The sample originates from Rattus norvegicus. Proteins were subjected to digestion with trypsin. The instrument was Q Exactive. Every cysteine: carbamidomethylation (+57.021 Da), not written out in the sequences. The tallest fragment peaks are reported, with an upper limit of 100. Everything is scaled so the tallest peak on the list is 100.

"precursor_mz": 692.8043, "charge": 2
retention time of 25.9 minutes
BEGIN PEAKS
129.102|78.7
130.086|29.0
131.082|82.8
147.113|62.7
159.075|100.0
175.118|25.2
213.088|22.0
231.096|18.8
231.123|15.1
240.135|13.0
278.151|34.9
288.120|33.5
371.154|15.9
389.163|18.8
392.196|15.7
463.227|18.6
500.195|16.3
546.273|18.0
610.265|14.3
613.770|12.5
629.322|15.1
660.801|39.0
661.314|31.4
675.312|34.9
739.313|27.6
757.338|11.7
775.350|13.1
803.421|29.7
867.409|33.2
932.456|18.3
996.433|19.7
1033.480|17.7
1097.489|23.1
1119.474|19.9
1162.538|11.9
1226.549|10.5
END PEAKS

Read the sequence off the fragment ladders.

Given a precursor m/z of 692.8043 and a charge of 2+, the neutral mass equals 1383.594 Da.

Start at 19.018 (water plus a proton) and follow the y series from the C-terminus:
y1 147.113: +128.095 = K
y2 278.151: +131.038 = M
y3 392.196: +114.045 = N
y4 463.227: +71.031 = A
y5 610.265: +147.038 = M(+15.99)
y6 739.313: +129.048 = E
y7 867.409: +128.096 = K
y8 996.433: +129.024 = E
y9 1097.489: +101.056 = T
y10 1226.549: +129.060 = E
From the final y ion to the full peptide (MH+): 158.05 = tentatively A + S, or G + T, order unknown

b-ion ladder, read starting at the N-terminus, from a single proton (1.007):
b2 159.075: +158.068 = tentatively A + S, or G + T, order unknown
b3 288.120: +129.045 = E
b4 389.163: +101.043 = T
b? 775.350: +386.187 = residues not identified by this step

Reading, N- to C-terminus: <158.068>ETEKEM[Oxidation]ANMK (unresolved stretches are given as masses).

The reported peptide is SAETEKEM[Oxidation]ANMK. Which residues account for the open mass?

158.068 = SA (calculated 158.069)
Total: 1383.601 Da calculated, 1383.594 Da from the precursor.

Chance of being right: 99%
Annotation:
  147.113 y1
  278.151 y2
  392.196 y3
  463.227 y4
  610.265 y5
  739.313 y6
  867.409 y7
  996.433 y8
  1097.489 y9
  1226.549 y10
  613.770 y10++
  159.075 b2
  288.120 b3
  389.163 b4
  775.350 b7
  129.102 y1-H2O
  130.086 y1-NH3
  675.312 y6-CH4SO
  1162.538 y10-CH4SO
  371.154 b4-H2O
  500.195 b5-H2O
  757.338 b7-H2O
  131.082 a2
  660.801 prec-CH4SO++
  231.096 internal-ET